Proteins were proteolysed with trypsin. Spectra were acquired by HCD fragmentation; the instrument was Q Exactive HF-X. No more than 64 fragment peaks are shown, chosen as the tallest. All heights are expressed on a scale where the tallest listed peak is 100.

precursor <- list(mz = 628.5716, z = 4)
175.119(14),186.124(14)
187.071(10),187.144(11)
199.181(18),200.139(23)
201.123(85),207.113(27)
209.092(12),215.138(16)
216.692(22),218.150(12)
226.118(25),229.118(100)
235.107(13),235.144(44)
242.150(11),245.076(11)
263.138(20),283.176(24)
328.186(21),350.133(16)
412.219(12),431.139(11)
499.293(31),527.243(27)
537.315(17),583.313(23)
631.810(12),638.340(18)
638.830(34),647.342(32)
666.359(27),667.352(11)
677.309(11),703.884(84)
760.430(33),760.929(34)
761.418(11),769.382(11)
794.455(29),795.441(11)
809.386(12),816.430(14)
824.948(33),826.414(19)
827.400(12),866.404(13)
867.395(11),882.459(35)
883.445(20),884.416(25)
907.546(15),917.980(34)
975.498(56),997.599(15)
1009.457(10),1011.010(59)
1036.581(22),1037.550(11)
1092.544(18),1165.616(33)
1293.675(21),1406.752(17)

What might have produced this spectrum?
VEVYADADEILQEEIKEYKAR (0.99)

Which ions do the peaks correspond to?
175.119 y1; 187.071 internal AD; 200.139 internal KA; 201.123 a2; 207.113 internal YA-CO; 229.118 b2; 235.107 internal YA; 235.144 internal VY-CO; 242.150 internal LQ; 245.076 internal DE; 263.138 internal VY; 328.186 b3; 350.133 internal YAD; 431.139 internal DADE; 537.315 y4; 583.313 y9^2; 638.340 y10-H2O^2; 638.830 y10-NH3^2; 647.342 y10^2; 666.359 y5; 677.309 b6; 703.884 y11^2; 760.430 y12^2; 760.929 y12^2 isotope; 794.455 y6; 816.430 y13-NH3^2; 824.948 y13^2; 882.459 y14^2; 907.546 y7; 917.980 y15^2; 975.498 y16^2; 1011.010 y17^2; 1036.581 y8; 1092.544 y18^2; 1165.616 y9; 1293.675 y10; 1406.752 y11